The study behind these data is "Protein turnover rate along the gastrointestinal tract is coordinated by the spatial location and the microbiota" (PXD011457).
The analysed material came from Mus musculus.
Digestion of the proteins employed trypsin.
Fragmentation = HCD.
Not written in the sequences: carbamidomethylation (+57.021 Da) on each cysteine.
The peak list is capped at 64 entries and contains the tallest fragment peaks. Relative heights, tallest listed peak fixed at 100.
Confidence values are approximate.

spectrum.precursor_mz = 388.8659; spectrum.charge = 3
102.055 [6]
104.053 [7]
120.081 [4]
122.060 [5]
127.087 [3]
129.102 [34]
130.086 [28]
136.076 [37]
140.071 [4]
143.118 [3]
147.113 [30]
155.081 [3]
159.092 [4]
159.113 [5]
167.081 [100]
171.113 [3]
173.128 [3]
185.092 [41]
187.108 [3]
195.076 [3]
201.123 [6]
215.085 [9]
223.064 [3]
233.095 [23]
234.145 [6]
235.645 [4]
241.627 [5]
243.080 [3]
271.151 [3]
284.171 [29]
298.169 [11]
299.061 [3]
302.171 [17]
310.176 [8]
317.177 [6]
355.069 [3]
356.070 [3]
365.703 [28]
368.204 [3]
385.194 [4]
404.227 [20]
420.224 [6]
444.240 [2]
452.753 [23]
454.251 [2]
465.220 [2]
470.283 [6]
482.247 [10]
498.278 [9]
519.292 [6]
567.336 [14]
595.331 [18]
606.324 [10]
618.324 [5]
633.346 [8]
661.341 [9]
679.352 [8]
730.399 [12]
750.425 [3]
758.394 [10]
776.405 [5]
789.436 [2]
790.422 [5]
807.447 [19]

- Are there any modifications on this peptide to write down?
  None to report.

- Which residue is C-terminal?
  Residue: lysine (K).

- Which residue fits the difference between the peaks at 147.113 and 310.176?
  Here the gap is 163.063, a match for tyrosine (Y) with its residue mass of 163.063.

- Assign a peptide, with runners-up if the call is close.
  EMPGGRNLYK (0.99)

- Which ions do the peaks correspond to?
  136.076	imm(Y)
129.102	y1-H2O
147.113	y1
130.086	y1-NH3
452.753	y8²⁺
233.095	a2
404.227	y7²⁺
807.447	y7
595.331	int. PGGRNL
302.171	y8³⁺
482.247	int. PGGRN
310.176	y2
104.053	imm(M)
519.292	y4-H2O
102.055	a1
790.422	y7-NH3
385.194	int. GGRN
243.080	b2-H2O
368.204	int. PGGR
271.151	int. GGR
750.425	y6
444.240	y8-NH3²⁺